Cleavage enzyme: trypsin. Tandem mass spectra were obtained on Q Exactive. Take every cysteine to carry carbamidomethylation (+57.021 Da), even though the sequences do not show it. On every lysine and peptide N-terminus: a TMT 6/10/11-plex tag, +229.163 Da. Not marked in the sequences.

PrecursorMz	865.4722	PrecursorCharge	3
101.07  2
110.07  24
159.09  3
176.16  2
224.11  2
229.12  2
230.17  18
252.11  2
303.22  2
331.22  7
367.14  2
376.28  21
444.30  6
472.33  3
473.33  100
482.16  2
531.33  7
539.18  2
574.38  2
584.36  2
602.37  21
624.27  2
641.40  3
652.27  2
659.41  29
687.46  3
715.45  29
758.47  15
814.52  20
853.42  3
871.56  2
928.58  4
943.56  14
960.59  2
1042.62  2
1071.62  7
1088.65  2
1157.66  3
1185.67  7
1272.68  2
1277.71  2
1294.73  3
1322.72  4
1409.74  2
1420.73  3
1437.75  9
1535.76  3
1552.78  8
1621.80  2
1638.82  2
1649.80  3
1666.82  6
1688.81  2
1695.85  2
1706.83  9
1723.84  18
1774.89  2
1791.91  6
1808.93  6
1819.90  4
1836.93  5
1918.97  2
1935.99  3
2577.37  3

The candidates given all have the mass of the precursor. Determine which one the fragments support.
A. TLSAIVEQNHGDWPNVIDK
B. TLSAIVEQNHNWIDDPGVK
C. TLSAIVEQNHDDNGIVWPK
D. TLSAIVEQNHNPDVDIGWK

The answer is C, TLSAIVEQNHDDNGIVWPK.

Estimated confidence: 99%
Marked peaks: 101.07 is immonium Q, 110.07 is immonium H, 159.09 is immonium W, 224.11 is int. NH-28, 229.12 is int. VE, 230.17 is cleaved tag, 252.11 is int. NH, 303.22 is a1, 331.22 is b1, 367.14 is int. NHD, 376.28 is y1, 444.30 is b2, 473.33 is y2, 482.16 is int. NHDD, 531.33 is b3, 574.38 is a4, 584.36 is b4-18, 602.37 is b4, 641.40 is y3-18, 659.41 is y3, 687.46 is a5, 715.45 is b5, 758.47 is y4, 814.52 is b6, 853.42 is b14-18^2, 871.56 is y5, 928.58 is y6, 943.56 is b7, 1042.62 is y7, 1071.62 is b8, 1157.66 is y8, 1185.67 is b9, 1272.68 is y9, 1294.73 is a10, 1322.72 is b10, 1409.74 is y10, 1420.73 is b11-17, 1437.75 is b11, 1535.76 is b12-17, 1552.78 is b12, 1638.82 is a13, 1649.80 is b13-17, 1666.82 is b13, 1695.85 is a14, 1706.83 is b14-17, 1723.84 is b14, 1808.93 is a15, 1819.90 is b15-17, 1836.93 is b15, 1918.97 is b16-17, 1935.99 is b16